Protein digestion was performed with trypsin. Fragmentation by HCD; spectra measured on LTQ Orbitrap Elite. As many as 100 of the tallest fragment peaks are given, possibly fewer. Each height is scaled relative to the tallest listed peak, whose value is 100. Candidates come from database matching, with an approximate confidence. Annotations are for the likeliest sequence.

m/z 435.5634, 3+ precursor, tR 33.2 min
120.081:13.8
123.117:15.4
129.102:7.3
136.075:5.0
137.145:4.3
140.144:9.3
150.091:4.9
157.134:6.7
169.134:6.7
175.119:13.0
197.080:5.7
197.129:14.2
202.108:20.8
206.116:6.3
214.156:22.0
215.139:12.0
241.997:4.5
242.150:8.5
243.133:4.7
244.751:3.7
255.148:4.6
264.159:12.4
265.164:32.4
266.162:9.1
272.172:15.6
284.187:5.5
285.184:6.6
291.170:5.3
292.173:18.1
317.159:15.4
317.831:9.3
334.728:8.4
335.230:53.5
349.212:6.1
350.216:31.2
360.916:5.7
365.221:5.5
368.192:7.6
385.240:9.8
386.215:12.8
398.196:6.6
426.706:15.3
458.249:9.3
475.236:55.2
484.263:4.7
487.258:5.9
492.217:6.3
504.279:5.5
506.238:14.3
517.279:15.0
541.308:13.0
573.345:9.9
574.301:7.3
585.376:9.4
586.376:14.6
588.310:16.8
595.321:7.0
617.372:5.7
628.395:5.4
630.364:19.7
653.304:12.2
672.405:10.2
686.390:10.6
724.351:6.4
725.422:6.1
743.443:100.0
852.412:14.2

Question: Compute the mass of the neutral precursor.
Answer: 1303.668 Da = 3 × (m/z − 1.00728).

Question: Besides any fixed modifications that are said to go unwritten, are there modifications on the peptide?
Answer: None.

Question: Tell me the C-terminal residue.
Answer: Arginine, symbol R.

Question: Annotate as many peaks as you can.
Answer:
y1 +R 175.119
y2 +P 272.172
y3 +W 458.249
y4 +H 595.321
y5 +E 724.351
y6^2 +A 398.196
y7 +G 852.412
y7^2 426.706
y8^2 +P 475.236
y8^3 317.159
y10^2 +LI 588.310
b2 +EL 243.133
y2-NH3 255.148
a2 215.139
PGAEH internal 492.217

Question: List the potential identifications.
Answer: ELIPGAEHWPR (99%)